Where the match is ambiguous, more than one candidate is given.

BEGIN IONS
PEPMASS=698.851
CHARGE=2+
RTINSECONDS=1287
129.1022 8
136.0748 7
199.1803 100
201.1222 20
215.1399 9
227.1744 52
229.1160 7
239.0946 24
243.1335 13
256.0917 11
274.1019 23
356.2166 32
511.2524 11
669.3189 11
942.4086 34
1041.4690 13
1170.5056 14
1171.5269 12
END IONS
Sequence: IIEVSADSASNYK
Confidence in the match: 90%
Modified residues: none
Elemental formula: C60H97N15O23
Theoretical neutral mass: 1395.6882 Da
Intensity explained: 91%
Cleavages seen: 5 of 12
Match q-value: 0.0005
Observed mass: 1395.687 Da
Termini: one end was not made by the enzyme
Residues whose order the peaks leave open: S5-D7, S8-A9, S10-K13
Peak labels: 129.1022 [y1-H2O], 136.0748 [imm(Y)], 199.1803 [a2], 201.1222 [int(EV-CO)], 215.1399 [int(IE-CO)], 227.1744 [b2], 229.1160 [int(EV)], 243.1335 [int(IE)], 256.0917 [int(SAD-H2O)], 274.1019 [int(SAD)], 356.2166 [b3], 511.2524 [y4], 669.3189 [y6], 942.4086 [y9], 1041.4690 [y10], 1170.5056 [y11]

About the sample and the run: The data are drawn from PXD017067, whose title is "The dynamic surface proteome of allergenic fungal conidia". Enzymatic digestion was performed using trypsin. The spectra were recorded on Q Exactive.